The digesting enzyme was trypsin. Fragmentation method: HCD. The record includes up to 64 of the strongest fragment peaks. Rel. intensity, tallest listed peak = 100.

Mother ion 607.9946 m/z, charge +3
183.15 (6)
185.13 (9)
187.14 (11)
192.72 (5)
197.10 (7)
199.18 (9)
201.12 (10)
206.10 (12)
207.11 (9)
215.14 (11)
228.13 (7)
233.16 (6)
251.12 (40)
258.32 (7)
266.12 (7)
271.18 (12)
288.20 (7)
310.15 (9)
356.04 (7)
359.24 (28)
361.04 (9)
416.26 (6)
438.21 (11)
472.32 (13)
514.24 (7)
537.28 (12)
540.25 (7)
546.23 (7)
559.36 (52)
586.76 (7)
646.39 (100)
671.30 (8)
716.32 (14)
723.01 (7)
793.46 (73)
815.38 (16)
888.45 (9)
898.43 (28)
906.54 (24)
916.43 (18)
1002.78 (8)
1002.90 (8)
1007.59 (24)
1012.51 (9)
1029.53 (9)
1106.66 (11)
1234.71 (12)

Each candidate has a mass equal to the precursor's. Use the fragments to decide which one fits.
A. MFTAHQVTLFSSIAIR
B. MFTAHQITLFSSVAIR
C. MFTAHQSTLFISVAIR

(A)

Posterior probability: 99%
Peak labels: 185.13 internal IA | 187.14 internal TL-CO | 201.12 internal VT | 215.14 internal TL | 228.13 internal QV | 251.12 a2 | 266.12 internal HQ | 271.18 y2-NH3 | 288.20 y2 | 310.15 internal TAH | 359.24 y3 | 438.21 internal TAHQ | 472.32 y4 | 559.36 y5 | 646.39 y6 | 716.32 b6 | 793.46 y7 | 815.38 b7 | 888.45 a8 | 898.43 b8-H2O | 906.54 y8 | 916.43 b8 | 1007.59 y9 | 1029.53 b9 | 1106.66 y10 | 1234.71 y11